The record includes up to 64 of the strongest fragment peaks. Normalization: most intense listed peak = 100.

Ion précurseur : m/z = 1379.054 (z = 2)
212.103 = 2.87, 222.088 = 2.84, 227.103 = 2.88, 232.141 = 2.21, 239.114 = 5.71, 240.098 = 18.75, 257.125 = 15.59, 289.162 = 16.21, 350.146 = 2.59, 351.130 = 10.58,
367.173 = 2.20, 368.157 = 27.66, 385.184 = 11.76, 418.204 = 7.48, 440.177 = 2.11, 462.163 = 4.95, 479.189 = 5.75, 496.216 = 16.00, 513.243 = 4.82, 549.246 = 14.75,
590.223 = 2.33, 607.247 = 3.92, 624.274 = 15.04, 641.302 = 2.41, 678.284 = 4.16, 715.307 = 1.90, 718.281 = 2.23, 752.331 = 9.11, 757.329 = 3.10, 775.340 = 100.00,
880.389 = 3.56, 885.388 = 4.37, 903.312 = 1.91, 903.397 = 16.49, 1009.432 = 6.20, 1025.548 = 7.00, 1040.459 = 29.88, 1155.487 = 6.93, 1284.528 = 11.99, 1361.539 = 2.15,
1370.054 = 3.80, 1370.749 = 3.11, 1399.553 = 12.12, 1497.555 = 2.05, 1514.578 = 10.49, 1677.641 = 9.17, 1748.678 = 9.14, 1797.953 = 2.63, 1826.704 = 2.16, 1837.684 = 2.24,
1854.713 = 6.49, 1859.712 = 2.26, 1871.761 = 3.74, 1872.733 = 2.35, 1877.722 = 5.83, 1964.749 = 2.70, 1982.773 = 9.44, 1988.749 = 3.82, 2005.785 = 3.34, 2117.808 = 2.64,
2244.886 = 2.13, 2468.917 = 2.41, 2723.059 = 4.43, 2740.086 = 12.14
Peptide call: (pyro)-QQQQQQQEAYDDEDHQPEMEGGR
Match confidence: 0.99
Modifications: cyclisation to pyroglutamate on the N-terminus
Elemental formula: C110H161N35O47S
Backbone bonds with an ion: 20 of 22
From protein: HSP40, subfamily A (PF3D7_1437900, Q8IL88)
Taxon: Plasmodium falciparum
Order taken from the database: Q1-Q2, G22-R23
Fragment ions:
a(2)	212.10
b(2)-H2O	222.09
PE internal	227.10
y(2)	232.14
b(2)	240.10
QQ internal	257.13
y(3)	289.16
b(3)-H2O	350.15
b(3)-NH3	351.13
b(3)	368.16
QQQ internal	385.18
y(4)	418.20
b(4)-NH3	479.19
b(4)	496.22
QQQQ internal	513.24
y(5)	549.25
b(5)-NH3	607.25
b(5)	624.27
y(6)	678.28
b(6)	752.33
y(7)-H2O	757.33
y(7)	775.34
b(7)	880.39
y(8)-H2O	885.39
y(8)	903.40
b(8)	1009.43
y(9)	1040.46
y(10)	1155.49
y(11)	1284.53
parent-H2O++	1370.05
y(12)	1399.55
y(13)-NH3	1497.56
y(13)	1514.58
y(14)	1677.64
y(15)	1748.68
b(15)-NH3	1837.68
b(15)	1854.71
y(16)-H2O	1859.71
y(16)	1877.72
b(16)-H2O	1964.75
b(16)	1982.77
y(17)-NH3	1988.75
y(17)	2005.79
y(19)-NH3	2244.89

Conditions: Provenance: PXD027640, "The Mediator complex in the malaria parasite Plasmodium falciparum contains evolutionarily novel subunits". Origin (species): Plasmodium falciparum 3D7. Cleaved with trypsin. Instrument for these spectra: Q Exactive.